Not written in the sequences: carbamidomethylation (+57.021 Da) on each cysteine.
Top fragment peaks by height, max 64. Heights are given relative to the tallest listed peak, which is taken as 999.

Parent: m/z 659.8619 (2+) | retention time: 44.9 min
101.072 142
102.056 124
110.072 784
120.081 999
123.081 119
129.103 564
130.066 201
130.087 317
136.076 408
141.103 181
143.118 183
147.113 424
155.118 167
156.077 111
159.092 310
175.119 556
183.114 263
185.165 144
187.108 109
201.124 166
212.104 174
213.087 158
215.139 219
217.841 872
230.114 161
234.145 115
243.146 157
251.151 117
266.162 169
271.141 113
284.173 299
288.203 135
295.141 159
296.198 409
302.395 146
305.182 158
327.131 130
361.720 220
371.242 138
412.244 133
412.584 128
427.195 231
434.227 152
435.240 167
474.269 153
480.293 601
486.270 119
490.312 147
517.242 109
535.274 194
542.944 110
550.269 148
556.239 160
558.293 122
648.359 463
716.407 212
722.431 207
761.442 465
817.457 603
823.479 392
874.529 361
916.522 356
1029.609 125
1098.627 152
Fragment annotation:
y1 +K	147.113
y2 +S	234.145
y3 +A	305.182
y4 +E	434.227
y5 +T	535.274
y6 +L	648.359
y7 +I	761.442
y8 +L	874.529
b4	558.293
y1-H2O	129.103
y1-NH3	130.087
b3-H2O	427.195
Imm-E	102.056
Possible peptides:
#1 DSK[GG]LILTEASK (0.90)
Cleavages seen: 8 of 10; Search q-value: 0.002; Protein match: DnaJ homolog subfamily C member 11 (DNAJC11, Q9NVH1); Protein positions: 498-508; Species: Homo sapiens; Measured neutral mass: 1317.709 Da

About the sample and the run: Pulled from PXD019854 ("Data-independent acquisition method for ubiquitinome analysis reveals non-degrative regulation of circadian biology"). Sample species: Homo sapiens. Enzymatic digestion was performed using trypsin. Mass spectrometer Q Exactive, fragmentation HCD.